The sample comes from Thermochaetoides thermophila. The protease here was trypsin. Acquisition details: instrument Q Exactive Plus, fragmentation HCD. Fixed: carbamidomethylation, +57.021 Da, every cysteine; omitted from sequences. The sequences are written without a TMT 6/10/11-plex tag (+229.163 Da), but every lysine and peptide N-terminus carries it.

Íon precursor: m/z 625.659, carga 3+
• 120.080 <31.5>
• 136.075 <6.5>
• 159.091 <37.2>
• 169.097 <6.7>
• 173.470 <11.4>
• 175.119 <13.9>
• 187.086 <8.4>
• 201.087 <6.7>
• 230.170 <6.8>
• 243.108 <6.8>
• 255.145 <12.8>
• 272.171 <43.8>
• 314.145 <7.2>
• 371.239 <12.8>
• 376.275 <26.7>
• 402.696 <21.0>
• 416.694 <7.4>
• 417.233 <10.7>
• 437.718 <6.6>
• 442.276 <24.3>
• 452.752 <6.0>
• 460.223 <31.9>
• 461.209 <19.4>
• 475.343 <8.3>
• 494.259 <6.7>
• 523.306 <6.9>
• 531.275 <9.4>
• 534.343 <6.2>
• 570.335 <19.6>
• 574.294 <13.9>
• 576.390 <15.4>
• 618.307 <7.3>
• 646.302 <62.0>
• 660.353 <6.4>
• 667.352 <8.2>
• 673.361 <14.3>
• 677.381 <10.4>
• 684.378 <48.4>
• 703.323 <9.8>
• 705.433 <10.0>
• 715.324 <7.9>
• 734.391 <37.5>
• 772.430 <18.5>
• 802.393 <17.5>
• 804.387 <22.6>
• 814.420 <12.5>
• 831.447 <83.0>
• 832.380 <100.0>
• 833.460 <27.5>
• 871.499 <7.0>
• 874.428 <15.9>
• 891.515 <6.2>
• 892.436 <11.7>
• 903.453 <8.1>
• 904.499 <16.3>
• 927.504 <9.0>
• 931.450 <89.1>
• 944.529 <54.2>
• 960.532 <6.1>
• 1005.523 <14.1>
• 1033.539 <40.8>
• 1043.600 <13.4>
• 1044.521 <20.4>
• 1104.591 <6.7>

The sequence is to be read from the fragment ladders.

The precursor at m/z 625.659, charge 3+, has a neutral mass of 1873.955 Da.

y-ion series, C-terminus onward, starting at 19.018 (water plus a proton):
y1 175.119: +156.101 = R
y2 272.171: +97.052 = P
y3 371.239: +99.068 = V
y4 442.276: +71.037 = A
y5 570.335: +128.059 = Q
y6 684.378: +114.043 = N
y7 831.447: +147.069 = F
y8 944.529: +113.082 = L/I
y9 1043.600: +99.071 = V
MH+ - last y ion: 831.36 = a gap, not read here

From the N-terminus, the b series, with one proton (1.007) as its origin:
b2 460.223: +459.216 = a mass that would fit D + D, after taking off the terminal +229.16
b3 646.302: +186.079 = W
b4 832.380: +186.078 = W
b5 931.450: +99.070 = V

What the steps support is <gap 459.216>WWVLFNQAVPR; they leave the rest open. L is written for L/I.

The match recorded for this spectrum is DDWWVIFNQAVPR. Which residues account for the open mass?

459.216 = [TMT6plex]-DD (calculated 459.217)
Total: 1873.968 Da calculated, 1873.955 Da from the precursor.

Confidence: near certain
Ion assignments: 175.119 [y1], 272.171 [y2], 371.239 [y3], 442.276 [y4], 570.335 [y5], 684.378 [y6], 831.447 [y7], 944.529 [y8], 1043.600 [y9], 460.223 [b2], 646.302 [b3], 832.380 [b4], 931.450 [b5], 255.145 [y2-17], 667.352 [y6-17], 814.420 [y7-17], 927.504 [y8-17], 618.307 [a3], 804.387 [a4], 903.453 [a5], 243.108 [internal NQ], 314.145 [internal NQA], 120.080 [imm. F], 159.091 [imm. W], 230.170 [tag ion]
Probably mixed in: WDPYTLVVVLGNDR, charge 3, m/z 626.01; its peaks: 461.209 [y4], 531.275 [b2], 574.294 [y5], 673.361 [y6], 772.430 [y7], 871.499 [y8], 892.436 [b5], 1005.523 [b6], 1104.591 [b7]